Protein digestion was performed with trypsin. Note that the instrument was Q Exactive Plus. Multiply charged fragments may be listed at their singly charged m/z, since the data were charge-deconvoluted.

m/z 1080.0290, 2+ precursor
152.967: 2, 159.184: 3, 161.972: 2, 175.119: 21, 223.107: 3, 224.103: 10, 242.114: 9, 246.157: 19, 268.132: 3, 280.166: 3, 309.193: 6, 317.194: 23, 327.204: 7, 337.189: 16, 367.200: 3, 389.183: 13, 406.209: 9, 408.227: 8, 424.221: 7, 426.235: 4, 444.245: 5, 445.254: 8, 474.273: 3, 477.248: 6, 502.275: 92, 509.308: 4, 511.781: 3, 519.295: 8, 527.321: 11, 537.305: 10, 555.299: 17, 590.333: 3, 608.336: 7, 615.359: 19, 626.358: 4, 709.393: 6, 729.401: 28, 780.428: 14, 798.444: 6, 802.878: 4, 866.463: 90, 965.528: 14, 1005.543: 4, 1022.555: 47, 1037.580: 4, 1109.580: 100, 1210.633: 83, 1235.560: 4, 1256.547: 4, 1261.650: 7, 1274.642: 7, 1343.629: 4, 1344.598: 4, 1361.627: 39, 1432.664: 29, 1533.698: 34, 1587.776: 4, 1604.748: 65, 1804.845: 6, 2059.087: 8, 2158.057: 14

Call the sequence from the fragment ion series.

The precursor appears at m/z 1080.0290 with charge 2+; its neutral mass is 2158.043 Da.

y ions, from the C-terminus, starting at water plus a proton (19.018):
y1 175.119: +156.101 = R
y2 246.157: +71.038 = A
y3 317.194: +71.037 = A
y4 445.254: +128.060 = Q
y5 502.275: +57.021 = G
y6 615.359: +113.084 = L/I
y7 729.401: +114.042 = N
y8 866.463: +137.062 = H
y9 965.528: +99.065 = V
y10 1022.555: +57.027 = G
y11 1109.580: +87.025 = S
y12 1210.633: +101.053 = T
y13 1361.627: +150.994 = C(+47.98)
y14 1432.664: +71.037 = A
y15 1533.698: +101.034 = T
y16 1604.748: +71.050 = A
Remaining mass between the last y ion and MH+: 554.30 = a gap (residues unknown)

The b series goes from the N-terminus, and its starting value is a proton (1.007):
b 242.114: +241.107 = a gap (residues unknown)
b 626.358: +384.244 = a gap (residues unknown)
b 798.444: +172.086 = a gap that fits A + T (order open)

b 242.114 plus y 1604.748 differs from the neutral mass plus two protons by 313.20 = a gap (residues unknown)

What the steps support is [gap 241.107][gap 313.20]ATAC(+47.98)TSGVHNLGQAAR; they leave the rest open. L is written for L/I.

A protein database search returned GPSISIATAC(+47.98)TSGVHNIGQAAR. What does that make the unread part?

GPS weighs 241.106, for the gap of 241.107.
ISI weighs 313.200, for the gap of 313.20.
Its calculated mass is 2158.044 Da, and the precursor gives 2158.043.

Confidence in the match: 90%
Annotated peaks:
175.119: y1+
246.157: y2+
317.194: y3+
445.254: y4+
502.275: y5+
615.359: y6+
729.401: y7+
866.463: y8+
965.528: y9+
1022.555: y10+
1109.580: y11+
555.299: y11++
1210.633: y12+
1361.627: y13+
1432.664: y14+
1533.698: y15+
1604.748: y16+
802.878: y16++
242.114: b3+
626.358: b7+
798.444: b9+
1343.629: y13-H2O+
1344.598: y13-NH3+
224.103: b3-H2O+
337.189: b4-H2O+
424.221: b5-H2O+
537.305: b6-H2O+
608.336: b7-H2O+
709.393: b8-H2O+
780.428: b9-H2O+